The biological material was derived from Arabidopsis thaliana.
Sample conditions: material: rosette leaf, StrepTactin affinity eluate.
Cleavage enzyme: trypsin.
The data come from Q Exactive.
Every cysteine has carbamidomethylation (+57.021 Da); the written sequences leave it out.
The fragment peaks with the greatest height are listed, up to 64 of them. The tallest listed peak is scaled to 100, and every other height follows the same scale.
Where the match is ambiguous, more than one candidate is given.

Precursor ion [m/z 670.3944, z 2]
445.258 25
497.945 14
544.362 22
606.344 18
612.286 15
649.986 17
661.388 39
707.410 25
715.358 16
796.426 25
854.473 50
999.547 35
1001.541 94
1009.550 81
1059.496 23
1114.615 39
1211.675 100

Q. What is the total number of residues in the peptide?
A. 11 residues long.

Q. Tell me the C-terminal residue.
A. Lysine [K].

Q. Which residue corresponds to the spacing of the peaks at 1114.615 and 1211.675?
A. The step is 97.060; proline (P) has residue mass 97.053 and matches it.

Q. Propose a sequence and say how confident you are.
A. KPLFFYVNLAK
Posterior probability: 0.99
Other contenders: none in contention

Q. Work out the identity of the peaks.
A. y6 = 707.410; y7 = 854.473; y8 = 1001.541; y9 = 1114.615; y10 = 1211.675; y10²⁺ = 606.344; b6 = 796.426; b8 = 1009.550; prec-H2O²⁺ = 661.388

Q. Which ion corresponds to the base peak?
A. The peak at m/z 1211.675 is y10: the last 10 residues (PLFFYVNLAK), charge 1+.

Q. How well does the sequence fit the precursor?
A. Calculation gives m/z 670.3923, hence an error of +3.2 ppm.